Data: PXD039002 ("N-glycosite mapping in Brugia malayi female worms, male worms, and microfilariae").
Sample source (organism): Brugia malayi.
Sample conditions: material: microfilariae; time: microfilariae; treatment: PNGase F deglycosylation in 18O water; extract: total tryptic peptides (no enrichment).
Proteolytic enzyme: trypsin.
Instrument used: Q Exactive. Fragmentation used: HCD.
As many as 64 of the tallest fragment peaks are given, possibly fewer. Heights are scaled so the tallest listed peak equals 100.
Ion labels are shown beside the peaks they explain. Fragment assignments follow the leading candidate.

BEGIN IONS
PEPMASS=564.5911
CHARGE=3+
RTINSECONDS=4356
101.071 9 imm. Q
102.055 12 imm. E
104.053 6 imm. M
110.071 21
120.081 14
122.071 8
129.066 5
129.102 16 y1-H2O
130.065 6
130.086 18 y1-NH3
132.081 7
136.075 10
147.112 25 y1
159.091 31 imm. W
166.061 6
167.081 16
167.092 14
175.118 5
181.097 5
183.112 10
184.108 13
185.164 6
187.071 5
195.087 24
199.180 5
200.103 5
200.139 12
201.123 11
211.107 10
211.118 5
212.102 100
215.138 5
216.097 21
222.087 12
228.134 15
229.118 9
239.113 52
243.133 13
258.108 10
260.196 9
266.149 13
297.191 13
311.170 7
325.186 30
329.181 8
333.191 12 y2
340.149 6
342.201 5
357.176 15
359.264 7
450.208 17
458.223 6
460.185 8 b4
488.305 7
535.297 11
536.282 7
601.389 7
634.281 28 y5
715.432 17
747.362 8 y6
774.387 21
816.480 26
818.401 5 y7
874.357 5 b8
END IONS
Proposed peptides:
1. MAQEVEADALGDEWK: strong
Chemical formula: C72H110N18O27S; Monoisotopic mass: 1690.7509 Da; Intensity explained: 21%; Cleavages seen: 6 of 14; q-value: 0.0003; Protein: 40S ribosomal protein S6 (Bma-rps-6, A0A5S6PAU2); Observed mass: 1690.751 Da; Residues the ladder does not order: M1-E4, V5-D8, G11-E13
Likely interfering peptide: THPNIPNVTNLEVIK [z=3] - 239.11 b2, 260.20 y2, 359.26 y3, 450.21 b4, 488.31 y4, 601.39 y5, 715.43 y6, 774.39 b7, 816.48 y7